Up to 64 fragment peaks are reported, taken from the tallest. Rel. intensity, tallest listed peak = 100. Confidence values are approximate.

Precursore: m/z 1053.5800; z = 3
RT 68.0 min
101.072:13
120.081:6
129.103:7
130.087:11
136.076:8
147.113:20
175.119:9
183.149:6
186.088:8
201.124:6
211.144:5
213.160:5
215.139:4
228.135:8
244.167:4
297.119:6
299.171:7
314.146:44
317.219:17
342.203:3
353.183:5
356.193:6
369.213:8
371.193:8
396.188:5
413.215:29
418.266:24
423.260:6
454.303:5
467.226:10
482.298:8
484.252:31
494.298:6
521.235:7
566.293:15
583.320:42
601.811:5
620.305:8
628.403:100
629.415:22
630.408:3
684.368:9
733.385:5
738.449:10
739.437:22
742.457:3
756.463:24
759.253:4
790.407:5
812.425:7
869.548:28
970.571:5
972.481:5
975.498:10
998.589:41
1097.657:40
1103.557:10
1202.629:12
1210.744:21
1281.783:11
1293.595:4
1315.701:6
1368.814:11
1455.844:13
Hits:
#1 NAQVAVTQYQVLSSTLSSALVELQPITGIK 0.99
Calculated monoisotopic mass: 3157.7234 Da
Mass error: -1.7 ppm
Intensity explained: 87%
Bond coverage: 23 of 29
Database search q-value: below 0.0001
Protein match: Pseudouridylate synthase RPUSD4, mitochondrial (RPUSD4, Q96CM3)
Protein positions: 239-268
Species: Homo sapiens
Measured neutral mass: 3157.718 Da
Annotation:
101.072:13 immonium Q
120.081:6 ?
129.103:7 y1-H2O
130.087:11 y1-NH3
136.076:8 immonium Y
147.113:20 y1
175.119:9 ?
183.149:6 PI-CO internal
186.088:8 b2
201.124:6 y4-NH3^2
211.144:5 PI internal
213.160:5 VL internal
215.139:4 TL internal
228.135:8 QV internal
244.167:4 ?
297.119:6 b3-NH3
299.171:7 AQV internal
314.146:44 b3
317.219:17 y3
342.203:3 LVE internal
353.183:5 ELQ-H2O internal
356.193:6 ?
369.213:8 PITG internal
371.193:8 ELQ internal
396.188:5 b4-NH3
413.215:29 b4
418.266:24 y4
423.260:6 ?
454.303:5 ?
467.226:10 b5-NH3
482.298:8 PITGI internal
484.252:31 b5
494.298:6 ?
521.235:7 TQYQ internal
566.293:15 b6-NH3
583.320:42 b6
601.811:5 ?
620.305:8 ?
628.403:100 y6
629.415:22 ?
630.408:3 ?
684.368:9 b7
733.385:5 ?
738.449:10 y7-H2O
739.437:22 y7-NH3
742.457:3 ?
756.463:24 y7
759.253:4 ?
790.407:5 ?
812.425:7 b8
869.548:28 y8
970.571:5 ?
972.481:5 ?
975.498:10 b9
998.589:41 y9
1097.657:40 y10
1103.557:10 b10
1202.629:12 b11
1210.744:21 y11
1281.783:11 y12
1293.595:4 ?
1315.701:6 b12
1368.814:11 y13
1455.844:13 y14

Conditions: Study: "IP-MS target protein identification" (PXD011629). Experimental condition: material: SDS-PAGE gel band of immunoprecipitate; treatment: immunoprecipitation with monoclonal antibody; extract: antibody pull-down, in-gel digest. The enzyme used for digestion was trypsin. The spectra were recorded with HCD fragmentation.